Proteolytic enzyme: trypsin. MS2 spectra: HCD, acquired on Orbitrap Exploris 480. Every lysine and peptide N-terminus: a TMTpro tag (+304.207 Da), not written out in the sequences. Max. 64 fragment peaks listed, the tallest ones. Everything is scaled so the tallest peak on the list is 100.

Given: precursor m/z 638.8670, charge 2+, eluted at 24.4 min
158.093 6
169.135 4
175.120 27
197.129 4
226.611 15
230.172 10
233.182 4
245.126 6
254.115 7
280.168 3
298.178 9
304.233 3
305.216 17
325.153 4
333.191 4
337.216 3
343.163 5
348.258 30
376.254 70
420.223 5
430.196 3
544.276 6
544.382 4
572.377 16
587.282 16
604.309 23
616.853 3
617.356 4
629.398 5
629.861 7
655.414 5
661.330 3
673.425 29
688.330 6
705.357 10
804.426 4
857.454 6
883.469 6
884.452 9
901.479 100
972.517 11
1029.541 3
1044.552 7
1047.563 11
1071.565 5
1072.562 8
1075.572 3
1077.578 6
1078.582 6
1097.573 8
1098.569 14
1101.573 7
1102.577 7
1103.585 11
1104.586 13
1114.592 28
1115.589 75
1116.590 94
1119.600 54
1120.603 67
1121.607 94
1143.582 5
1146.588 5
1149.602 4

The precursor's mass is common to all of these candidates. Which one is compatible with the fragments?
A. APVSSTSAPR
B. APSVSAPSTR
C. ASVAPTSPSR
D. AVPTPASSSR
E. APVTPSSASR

(E)
The b and y ions that match come to 6 for A, 4 for B, 3 for C, 7 for D and 10 for E.

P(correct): 99%
Peak assignments:
158.093  y1-NH3
175.120  y1
245.126  y2-NH3
280.168  internal PVT-H2O
298.178  internal PVT
305.216  whole tag
333.191  y3
343.163  internal PSSA
348.258  a1
376.254  b1
420.223  y4
430.196  internal PSSAS
544.382  a3
572.377  b3
587.282  y6-NH3
604.309  y6
629.861  prec-H2O(2+)
655.414  b4-H2O
673.425  b4
688.330  y7-NH3
705.357  y7
804.426  y8
883.469  y9-H2O
884.452  y9-NH3
901.479  y9